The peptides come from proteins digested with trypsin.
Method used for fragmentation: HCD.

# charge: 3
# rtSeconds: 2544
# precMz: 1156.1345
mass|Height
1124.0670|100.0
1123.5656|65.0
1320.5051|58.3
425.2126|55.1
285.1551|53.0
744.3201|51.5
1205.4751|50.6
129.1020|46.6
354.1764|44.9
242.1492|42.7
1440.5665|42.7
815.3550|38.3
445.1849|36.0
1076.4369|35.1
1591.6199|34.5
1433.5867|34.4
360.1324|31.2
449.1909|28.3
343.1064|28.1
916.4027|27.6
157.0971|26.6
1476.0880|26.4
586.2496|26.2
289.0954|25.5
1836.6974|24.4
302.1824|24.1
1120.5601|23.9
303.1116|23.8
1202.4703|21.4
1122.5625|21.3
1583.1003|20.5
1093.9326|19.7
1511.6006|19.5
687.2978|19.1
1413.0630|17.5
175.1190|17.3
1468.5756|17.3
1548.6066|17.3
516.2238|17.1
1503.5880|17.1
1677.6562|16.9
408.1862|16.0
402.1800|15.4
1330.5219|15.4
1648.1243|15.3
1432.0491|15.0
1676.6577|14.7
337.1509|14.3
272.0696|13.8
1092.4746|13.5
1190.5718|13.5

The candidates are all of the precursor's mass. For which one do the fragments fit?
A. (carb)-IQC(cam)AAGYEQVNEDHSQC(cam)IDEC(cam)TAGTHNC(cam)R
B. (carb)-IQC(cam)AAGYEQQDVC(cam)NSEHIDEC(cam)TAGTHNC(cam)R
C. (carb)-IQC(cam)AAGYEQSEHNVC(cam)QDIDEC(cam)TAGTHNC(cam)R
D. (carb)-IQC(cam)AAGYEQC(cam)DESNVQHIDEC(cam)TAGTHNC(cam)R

It is C, (carb)-IQC(cam)AAGYEQSEHNVC(cam)QDIDEC(cam)TAGTHNC(cam)R. Matching the b and y ions to the spectrum gives 21 for A, 21 for B, 25 for C and 22 for D.

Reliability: very strong, 99%
Interpreted peaks:
129.10: a(1)
157.10: b(1)
175.12: y(1)
285.16: b(2)
289.10: int(QC(cam))
303.11: int(C(cam)AA)
360.13: int(QC(cam)A)
408.19: y(7)^2
445.18: b(3)
449.19: y(3)
516.22: b(4)
586.25: y(4)
687.30: y(5)
744.32: y(6)
815.36: y(7)
916.40: y(8)
1076.44: y(9)
1093.93: y(18)^2
1205.48: y(10)
1320.51: y(11)
1330.52: y(22)^2
1433.59: y(12)
1440.57: y(24)^2
1476.09: y(25)^2
1511.60: y(26)^2
1548.61: y(13)
1583.10: y(27)-NH3^2
1591.62: y(27)^2
1676.66: y(14)
1677.66: y(14) isotope
1836.70: y(15)